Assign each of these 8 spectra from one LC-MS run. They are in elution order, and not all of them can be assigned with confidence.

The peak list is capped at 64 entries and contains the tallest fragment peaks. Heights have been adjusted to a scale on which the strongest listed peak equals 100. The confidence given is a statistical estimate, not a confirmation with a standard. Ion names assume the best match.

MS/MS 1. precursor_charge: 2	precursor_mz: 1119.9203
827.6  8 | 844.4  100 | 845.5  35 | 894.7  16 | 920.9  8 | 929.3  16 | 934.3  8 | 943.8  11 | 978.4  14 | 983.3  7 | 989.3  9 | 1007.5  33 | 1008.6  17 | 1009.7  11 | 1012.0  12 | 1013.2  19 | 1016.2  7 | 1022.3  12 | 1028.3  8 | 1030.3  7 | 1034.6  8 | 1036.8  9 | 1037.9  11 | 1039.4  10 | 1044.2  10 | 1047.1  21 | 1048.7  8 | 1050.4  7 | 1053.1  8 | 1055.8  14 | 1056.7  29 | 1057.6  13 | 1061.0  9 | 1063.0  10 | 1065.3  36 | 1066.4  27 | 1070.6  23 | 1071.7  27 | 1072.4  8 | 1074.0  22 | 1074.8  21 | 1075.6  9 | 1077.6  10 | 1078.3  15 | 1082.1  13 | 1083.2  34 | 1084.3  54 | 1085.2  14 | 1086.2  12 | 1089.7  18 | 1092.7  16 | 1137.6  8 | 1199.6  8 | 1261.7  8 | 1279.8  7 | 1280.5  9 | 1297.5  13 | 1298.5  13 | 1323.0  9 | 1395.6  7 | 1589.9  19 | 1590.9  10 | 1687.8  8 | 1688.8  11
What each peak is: y9 = 844.4, y10 = 1007.5, y16 = 1687.8, b12 = 1395.6, b9-H3PO4 = 934.3, b12-H3PO4 = 1297.5, y9 iso1 = 845.5, y10 iso1 = 1008.6, b12-H3PO4 iso1 = 1298.5
Best match: DAS(ph)PTPS(ph)TDAEYPANGSGADR
Confidence: 40%
Next best: DAS(ph)PTPST(ph)DAEYPANGSGADR (15%); DAS(ph)PT(ph)PSTDAEYPANGSGADR (15%); DASPT(ph)PS(ph)TDAEYPANGSGADR (10%); something unlisted (20%)
Same sequence; the site is what is uncertain.

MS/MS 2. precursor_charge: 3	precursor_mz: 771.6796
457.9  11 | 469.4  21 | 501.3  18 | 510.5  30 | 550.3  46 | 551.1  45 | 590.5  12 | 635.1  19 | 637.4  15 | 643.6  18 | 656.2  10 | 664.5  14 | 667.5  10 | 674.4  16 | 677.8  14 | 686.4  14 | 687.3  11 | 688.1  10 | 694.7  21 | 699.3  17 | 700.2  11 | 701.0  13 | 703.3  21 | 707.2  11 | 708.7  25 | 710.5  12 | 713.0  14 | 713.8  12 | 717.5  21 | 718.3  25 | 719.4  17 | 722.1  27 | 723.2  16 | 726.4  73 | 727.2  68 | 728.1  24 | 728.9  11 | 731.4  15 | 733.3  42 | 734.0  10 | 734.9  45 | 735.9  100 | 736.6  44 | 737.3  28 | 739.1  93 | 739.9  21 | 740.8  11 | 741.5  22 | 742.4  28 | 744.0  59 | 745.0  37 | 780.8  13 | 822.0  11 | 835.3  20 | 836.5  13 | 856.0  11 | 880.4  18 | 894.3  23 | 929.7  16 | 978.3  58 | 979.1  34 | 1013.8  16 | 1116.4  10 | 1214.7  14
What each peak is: y4 = 469.4, y6 = 637.4, y10++ = 550.3, y14++ = 726.4, y17++ = 894.3, y18++ = 929.7, y19++ = 978.3, y20++ = 1013.8, b13 = 1214.7, y15-H3PO4++ = 713.0, y13++ or y14-H3PO4++ = 677.8, precursor-H3PO4+++ = 739.1
Best match: ESAAPAS(ph)PAPSPAPS(ph)PTPAPPQK
Confidence: 75%
Next best: ESAAPAS(ph)PAPSPAPSPT(ph)PAPPQK (10%); ESAAPASPAPS(ph)PAPS(ph)PTPAPPQK (5%)
Same sequence; the site is what is uncertain.

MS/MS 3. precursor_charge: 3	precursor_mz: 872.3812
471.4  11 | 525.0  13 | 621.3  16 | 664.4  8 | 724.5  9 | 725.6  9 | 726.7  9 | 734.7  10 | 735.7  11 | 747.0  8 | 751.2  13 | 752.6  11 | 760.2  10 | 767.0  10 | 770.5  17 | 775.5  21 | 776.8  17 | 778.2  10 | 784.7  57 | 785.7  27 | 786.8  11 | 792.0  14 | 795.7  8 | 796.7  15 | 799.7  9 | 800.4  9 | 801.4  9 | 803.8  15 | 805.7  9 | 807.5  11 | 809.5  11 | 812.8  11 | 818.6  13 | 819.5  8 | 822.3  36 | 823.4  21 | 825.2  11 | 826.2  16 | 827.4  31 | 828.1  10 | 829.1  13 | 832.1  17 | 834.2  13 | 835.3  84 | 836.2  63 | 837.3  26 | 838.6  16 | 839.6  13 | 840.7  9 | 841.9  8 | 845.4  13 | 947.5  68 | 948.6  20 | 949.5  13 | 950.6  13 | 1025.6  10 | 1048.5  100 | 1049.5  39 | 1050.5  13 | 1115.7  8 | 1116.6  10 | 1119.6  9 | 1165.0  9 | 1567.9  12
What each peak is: y5 = 471.4, y8 = 822.3, y10 = 1048.5, y10++ = 525.0, y11 = 1119.6, y16++ = 835.3, b6 = 664.4, b9 = 947.5, b11 = 1115.7, b15 = 1567.9, b15++ = 784.7, y6-NH3 = 621.3, y8-H3PO4 = 724.5, y10-H3PO4 = 950.6, b15-H2O++ = 775.5, y14++ or b7 = 751.2, y8 iso1 = 823.4, b9 iso1 = 948.6, y10 iso1 = 1049.5
Best match: SRSAM(ox)DSPVPASM(ox)FAPEPSS(ph)PGAAR
Confidence: 80%
Next best: SRSAM(ox)DSPVPASM(ox)FAPEPS(ph)SPGAAR (10%)
Same sequence; the site is what is uncertain.

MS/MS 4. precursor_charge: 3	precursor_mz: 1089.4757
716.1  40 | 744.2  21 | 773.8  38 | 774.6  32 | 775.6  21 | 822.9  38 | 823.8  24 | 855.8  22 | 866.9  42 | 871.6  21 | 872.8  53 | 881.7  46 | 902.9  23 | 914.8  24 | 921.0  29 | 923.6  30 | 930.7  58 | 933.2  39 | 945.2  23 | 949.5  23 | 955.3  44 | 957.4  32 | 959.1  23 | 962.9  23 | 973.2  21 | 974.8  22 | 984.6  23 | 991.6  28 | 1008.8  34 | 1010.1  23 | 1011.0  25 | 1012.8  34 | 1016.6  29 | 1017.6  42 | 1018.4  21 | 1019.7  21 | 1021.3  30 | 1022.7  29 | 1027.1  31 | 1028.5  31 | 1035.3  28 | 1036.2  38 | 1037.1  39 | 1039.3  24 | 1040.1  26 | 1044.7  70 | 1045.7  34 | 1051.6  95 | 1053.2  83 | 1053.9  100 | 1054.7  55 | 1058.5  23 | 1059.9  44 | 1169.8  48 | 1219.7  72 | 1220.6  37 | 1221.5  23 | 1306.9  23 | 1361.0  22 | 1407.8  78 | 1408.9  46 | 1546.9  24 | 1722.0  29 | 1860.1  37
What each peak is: y10 = 1169.8, y13 = 1546.9, y16 = 1860.1, y16++ = 930.7, b10 = 1019.7, b12 = 1219.7, b13 = 1306.9, b14 = 1407.8, b26++ = 1361.0, b15-H2O++ = 744.2, a10 = 991.6, y16-H3PO4++ or y15++ = 881.7, b12 iso1 = 1220.6, b14 iso1 = 1408.9
Best match: RNSVDTATSSSLSTPSEPLS(ph)PTSS(ph)LGEERN
Confidence: 45%
Next best: RNSVDTATSSSLSTPSEPLS(ph)PTS(ph)SLGEERN (35%); RNSVDTATSSSLSTPSEPLS(ph)PT(ph)SSLGEERN (5%); something unlisted (15%)
Same sequence; the site is what is uncertain.

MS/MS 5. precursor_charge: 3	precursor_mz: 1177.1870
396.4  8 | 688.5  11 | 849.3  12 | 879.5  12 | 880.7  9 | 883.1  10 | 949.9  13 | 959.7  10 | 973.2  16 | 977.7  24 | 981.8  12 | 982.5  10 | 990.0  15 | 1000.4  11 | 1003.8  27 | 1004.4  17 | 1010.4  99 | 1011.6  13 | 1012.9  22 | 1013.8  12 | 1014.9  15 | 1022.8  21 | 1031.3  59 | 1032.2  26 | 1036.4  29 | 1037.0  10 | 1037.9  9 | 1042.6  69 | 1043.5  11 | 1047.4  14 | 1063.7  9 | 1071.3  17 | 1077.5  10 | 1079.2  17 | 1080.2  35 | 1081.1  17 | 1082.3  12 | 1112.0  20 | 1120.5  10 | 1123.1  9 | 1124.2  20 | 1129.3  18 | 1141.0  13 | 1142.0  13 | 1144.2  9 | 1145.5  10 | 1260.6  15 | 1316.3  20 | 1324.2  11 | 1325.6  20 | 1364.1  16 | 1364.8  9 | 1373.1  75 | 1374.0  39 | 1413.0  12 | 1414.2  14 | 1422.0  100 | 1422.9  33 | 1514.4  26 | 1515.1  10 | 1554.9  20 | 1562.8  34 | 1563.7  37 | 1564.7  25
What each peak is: y16++ = 849.3, y21++ = 1120.5, y25++ = 1373.1, y26++ = 1422.0, y28++ = 1514.4, y29++ = 1562.8, y29+++ = 1042.6, y30+++ = 1080.2, b6 = 688.5, y13-NH3 = 1325.6, b10-NH3 = 1145.5
Best match: EYIPGQPPLS(ph)QSSDSS(ph)PTRNSEPAGLETPEAK
Confidence: 40%
Next best: EYIPGQPPLS(ph)QS(ph)SDSSPTRNSEPAGLETPEAK (20%); EYIPGQPPLS(ph)QSS(ph)DSSPTRNSEPAGLETPEAK (5%); EYIPGQPPLS(ph)QSSDS(ph)SPTRNSEPAGLETPEAK (5%); something unlisted (30%)
Same sequence; the site is what is uncertain.

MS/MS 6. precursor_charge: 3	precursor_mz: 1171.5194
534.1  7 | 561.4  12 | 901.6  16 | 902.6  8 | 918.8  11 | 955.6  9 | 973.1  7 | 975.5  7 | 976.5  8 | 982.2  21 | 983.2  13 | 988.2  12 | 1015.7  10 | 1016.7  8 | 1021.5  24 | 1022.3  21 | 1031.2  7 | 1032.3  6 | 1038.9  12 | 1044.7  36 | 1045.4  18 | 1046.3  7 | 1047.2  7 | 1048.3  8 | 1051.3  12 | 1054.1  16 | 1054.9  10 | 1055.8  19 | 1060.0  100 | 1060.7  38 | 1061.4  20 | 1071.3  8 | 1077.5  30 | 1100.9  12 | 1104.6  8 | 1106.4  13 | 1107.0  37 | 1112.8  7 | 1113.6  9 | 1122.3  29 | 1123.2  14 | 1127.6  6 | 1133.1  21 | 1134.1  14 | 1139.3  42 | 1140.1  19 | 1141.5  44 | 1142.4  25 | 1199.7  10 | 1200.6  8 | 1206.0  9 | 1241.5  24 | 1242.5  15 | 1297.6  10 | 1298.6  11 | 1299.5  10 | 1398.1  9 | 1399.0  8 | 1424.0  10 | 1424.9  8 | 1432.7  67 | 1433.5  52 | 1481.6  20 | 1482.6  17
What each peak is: y5 = 561.4, y8 = 901.6, y17++ = 918.8, y20++ = 1060.0, y21++ = 1141.5, y22++ = 1206.0, y23++ = 1241.5, y24++ = 1298.6, y26++ = 1432.7, y27++ = 1481.6, y29+++ = 1054.1, b5-H2O = 534.1, b24-H2O++ or b12-H3PO4 = 1297.6, precursor-H3PO4+++ = 1139.3, y8 iso1 = 902.6
Best match: DAS(ph)PTPS(ph)TDAEYPANGSGADRIYDLNIPAFVK
Confidence: 40%
Next best: DAS(ph)PT(ph)PSTDAEYPANGSGADRIYDLNIPAFVK (30%); DAS(ph)PTPST(ph)DAEYPANGSGADRIYDLNIPAFVK (10%); something unlisted (20%)
Same sequence; the site is what is uncertain.

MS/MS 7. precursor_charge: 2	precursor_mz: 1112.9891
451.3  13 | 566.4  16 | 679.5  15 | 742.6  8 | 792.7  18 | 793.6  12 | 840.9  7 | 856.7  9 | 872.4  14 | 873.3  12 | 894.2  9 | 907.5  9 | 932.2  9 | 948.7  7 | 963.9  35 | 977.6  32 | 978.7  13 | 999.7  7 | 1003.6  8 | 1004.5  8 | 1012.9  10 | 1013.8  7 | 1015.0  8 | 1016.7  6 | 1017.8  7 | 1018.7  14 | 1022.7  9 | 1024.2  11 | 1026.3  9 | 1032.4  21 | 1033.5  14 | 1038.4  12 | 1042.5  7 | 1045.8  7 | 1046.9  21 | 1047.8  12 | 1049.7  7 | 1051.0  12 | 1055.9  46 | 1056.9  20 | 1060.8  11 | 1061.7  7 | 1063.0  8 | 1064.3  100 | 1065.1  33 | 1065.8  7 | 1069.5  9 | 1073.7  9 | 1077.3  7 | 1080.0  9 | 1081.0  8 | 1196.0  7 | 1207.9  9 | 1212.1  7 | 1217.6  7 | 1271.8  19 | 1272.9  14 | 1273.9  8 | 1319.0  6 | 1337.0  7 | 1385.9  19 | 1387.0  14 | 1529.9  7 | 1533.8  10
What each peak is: y3 = 451.3, y4 = 566.4, y5 = 679.5, y6 = 792.7, y8 = 977.6, y10 = 1271.8, y11 = 1385.9, y16++ = 1012.9, y16-H3PO4++ = 963.9, b7-H3PO4 = 742.6, b8-H3PO4 = 856.7, b9-H3PO4 = 1003.6, b13-NH3 = 1529.9, precursor-H3PO4++ = 1064.3, y6 iso1 = 793.6, y8 iso1 = 978.7, y10 iso1 = 1272.9, y11 iso1 = 1387.0
Best match: SNIS(ph)PNFNFM(ox)GQLLDFER
Confidence: 80%
Next best: S(ph)NISPNFNFM(ox)GQLLDFER (15%)
Same sequence; the site is what is uncertain.

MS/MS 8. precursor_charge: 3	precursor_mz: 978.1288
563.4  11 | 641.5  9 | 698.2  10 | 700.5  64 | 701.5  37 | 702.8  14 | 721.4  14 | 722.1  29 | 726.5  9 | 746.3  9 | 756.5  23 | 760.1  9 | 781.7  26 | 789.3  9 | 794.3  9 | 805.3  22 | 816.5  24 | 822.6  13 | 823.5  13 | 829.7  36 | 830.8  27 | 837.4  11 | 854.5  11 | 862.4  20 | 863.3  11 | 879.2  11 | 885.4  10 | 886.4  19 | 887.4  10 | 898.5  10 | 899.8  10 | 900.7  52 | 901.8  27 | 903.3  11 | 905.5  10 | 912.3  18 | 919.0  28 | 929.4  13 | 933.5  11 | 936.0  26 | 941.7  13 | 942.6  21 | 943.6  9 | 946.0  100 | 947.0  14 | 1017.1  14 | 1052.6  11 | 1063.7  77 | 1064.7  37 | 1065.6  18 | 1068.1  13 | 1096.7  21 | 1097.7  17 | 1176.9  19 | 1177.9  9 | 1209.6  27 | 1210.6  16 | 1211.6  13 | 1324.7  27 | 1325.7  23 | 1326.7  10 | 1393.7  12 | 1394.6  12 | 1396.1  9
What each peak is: y6 = 700.5, y7 = 829.7, y8 = 900.7, y9 = 1063.7, y10 = 1176.9, y13++ = 721.4, y14++ = 805.3, y15++ = 862.4, b7 = 726.5, b8 = 854.5, b10 = 1096.7, b12 = 1324.7, b16++ = 879.2, b18++ = 1017.1, b19++ = 1052.6, b8-H3PO4 = 756.5, b20-H3PO4++ = 1068.1, b14-H3PO4++ or b13++ = 746.3, y6 iso1 = 701.5, y8 iso1 = 901.8, y9 iso1 = 1064.7, b10 iso1 = 1097.7, y10 iso1 = 1177.9, b12 iso1 = 1325.7
Best match: LPS(ph)PPGPQELLDS(ph)PPALYAEPLDSLR
Confidence: 90%
Next best: none found
Explained intensity: 47%

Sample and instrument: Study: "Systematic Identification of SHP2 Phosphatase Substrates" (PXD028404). Species: Homo sapiens. The peptides come from proteins digested with trypsin. Mass spectrometer LTQ Orbitrap Velos, fragmentation CID. Fragments were measured at unit resolution, so match them within 0.5 m/z.